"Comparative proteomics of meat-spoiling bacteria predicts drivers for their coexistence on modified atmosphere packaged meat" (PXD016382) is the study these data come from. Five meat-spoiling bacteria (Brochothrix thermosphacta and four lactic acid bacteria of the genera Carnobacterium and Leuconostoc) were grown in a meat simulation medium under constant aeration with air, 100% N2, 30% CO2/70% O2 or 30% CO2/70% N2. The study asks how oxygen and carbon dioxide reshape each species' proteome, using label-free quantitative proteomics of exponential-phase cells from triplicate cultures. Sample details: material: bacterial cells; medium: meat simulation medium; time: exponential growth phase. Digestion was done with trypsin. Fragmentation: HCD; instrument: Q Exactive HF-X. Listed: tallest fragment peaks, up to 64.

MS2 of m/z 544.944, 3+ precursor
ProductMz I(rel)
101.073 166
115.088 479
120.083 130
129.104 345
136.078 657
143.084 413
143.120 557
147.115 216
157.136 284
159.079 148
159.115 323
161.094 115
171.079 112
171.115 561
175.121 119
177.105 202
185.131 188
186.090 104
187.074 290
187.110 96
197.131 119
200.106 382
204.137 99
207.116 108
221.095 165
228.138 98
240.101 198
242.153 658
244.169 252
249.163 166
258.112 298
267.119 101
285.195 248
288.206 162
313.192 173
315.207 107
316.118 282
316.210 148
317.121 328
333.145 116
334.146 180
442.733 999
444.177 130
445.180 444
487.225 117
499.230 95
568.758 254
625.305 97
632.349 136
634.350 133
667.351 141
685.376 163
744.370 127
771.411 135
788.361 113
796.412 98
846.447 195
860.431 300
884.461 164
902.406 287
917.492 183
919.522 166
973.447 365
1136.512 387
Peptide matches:
* AAGLAIYANSNSHTDK - very high
Modifications: none; Chemical formula: C69H109N21O25; Calculated monoisotopic mass: 1631.7903 Da; Intensity explained: 34%; Peptide ends: one end was not made by the enzyme; Order not fixed by the main ion series: S10-D15
Labelled peaks: a(2) = 115.088, y(1)-H2O = 129.104, imm. Y = 136.078, b(2) = 143.084, y(1) = 147.115, b(3) = 200.106, internal-AGL = 242.153, a(4) = 285.195, b(4) = 313.192, y(9)++ = 487.225, y(10)++ = 568.758, y(11)++ = 625.305, y(7) = 788.361, y(8) = 902.406, y(9) = 973.447, y(10) = 1136.512